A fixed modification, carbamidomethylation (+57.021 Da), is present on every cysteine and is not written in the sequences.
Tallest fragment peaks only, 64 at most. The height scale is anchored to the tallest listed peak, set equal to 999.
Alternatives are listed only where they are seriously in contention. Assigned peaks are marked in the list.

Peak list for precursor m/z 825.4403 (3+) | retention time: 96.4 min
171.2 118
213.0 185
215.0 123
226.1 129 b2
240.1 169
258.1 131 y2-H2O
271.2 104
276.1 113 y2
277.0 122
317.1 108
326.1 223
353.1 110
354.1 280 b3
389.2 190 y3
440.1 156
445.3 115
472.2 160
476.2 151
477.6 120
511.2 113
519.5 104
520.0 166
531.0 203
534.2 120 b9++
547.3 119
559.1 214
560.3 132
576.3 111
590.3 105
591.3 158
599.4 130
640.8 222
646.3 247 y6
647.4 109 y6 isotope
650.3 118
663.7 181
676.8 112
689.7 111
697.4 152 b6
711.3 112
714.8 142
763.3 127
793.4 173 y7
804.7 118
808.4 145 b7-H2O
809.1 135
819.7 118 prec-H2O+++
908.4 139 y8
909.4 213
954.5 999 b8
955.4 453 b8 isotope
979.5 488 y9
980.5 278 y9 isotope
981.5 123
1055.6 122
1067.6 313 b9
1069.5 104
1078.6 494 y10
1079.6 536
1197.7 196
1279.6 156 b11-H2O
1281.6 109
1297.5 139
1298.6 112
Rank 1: KPQITEEQLETVVADFSGLLEK
P(correct): 0.99
Formula: C110H180N26O38
Calculated mass: 2473.2952 Da
Precursor error: +1.6 ppm
Explained intensity: 44%
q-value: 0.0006
Neutral mass: 2473.299 Da

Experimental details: Digest: trypsin. Ions fragmented via HCD. Fragment tolerance: 0.5 m/z.